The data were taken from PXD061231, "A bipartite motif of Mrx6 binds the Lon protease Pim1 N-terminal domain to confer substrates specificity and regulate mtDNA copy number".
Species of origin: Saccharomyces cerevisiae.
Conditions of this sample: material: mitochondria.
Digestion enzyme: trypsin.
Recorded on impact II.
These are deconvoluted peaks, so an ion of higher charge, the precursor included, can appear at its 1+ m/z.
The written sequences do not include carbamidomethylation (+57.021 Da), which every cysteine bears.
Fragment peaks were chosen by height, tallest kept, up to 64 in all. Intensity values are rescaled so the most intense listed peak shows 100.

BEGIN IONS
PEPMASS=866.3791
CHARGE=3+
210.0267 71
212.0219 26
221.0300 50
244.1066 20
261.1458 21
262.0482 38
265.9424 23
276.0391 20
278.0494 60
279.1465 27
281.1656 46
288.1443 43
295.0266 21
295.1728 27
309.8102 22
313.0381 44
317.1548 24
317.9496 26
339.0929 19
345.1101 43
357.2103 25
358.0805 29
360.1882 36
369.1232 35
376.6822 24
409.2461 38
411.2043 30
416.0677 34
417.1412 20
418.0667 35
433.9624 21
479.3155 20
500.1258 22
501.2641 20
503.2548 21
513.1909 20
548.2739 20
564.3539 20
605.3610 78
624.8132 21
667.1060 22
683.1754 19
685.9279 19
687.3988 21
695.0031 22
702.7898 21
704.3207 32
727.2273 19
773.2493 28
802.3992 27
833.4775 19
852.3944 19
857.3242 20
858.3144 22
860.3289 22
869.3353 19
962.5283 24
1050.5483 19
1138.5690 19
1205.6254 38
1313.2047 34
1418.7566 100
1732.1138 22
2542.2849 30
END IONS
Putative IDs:
#1 DGGDQSVSESDADEGWEDIPVYVK [fairly confident, 90%]
Monoisotopic mass: 2596.1089 Da
Explained intensity: 15%
Bonds covered: 6 of 23
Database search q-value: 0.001
Protein: UPF0651 protein YPL107W, mitochondrial (YPL107W, Q02873)
Location: 198-221
Taxon: Saccharomyces cerevisiae
Precursor neutral mass: 2596.115 Da
Residues whose order the peaks leave open: D1-D4, Q5-E14, G15-W16, D18-I19, P20-V21, Y22-K24
Identified fragments: 409.2461 = y3+ | 605.3610 = y5+ | 833.4775 = y7+ | 962.5283 = y8+ | 1205.6254 = y10+ | 345.1101 = b4+ | 857.3242 = b9-H2O+ | 858.3144 = b9-NH3+